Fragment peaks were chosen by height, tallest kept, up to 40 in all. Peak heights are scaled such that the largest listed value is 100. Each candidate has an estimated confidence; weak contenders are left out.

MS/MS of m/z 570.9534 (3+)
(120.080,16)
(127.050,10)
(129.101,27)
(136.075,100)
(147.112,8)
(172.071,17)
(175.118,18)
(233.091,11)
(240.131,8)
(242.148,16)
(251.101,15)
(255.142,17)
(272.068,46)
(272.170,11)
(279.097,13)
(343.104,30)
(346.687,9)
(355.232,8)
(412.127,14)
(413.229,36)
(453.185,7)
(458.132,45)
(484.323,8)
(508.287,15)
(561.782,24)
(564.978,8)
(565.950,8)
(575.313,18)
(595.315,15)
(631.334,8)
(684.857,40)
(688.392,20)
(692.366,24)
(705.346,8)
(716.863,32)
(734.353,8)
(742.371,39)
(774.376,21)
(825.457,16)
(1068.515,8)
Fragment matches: Imm-F 120.080, b(2) 172.071, y(1) 175.118, y(6)^2 346.687, y(4) 508.287, y(5) 595.315, y(6) 692.366
Peptide candidates:
1. GNIETKFDNPSFVSR (fairly high)
Modifications: none
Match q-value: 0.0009
Taxon: Caenorhabditis elegans
Observed mass: 1709.838 Da

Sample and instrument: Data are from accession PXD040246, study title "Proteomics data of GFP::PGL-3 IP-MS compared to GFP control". Organism: Caenorhabditis elegans. Experimental condition: material: embryos; treatment: heat stress (26 °C); extract: GFP-Trap immunoprecipitation. Protease for the digest: trypsin. MS instrument: Orbitrap Exploris 480 | fragmentation: HCD.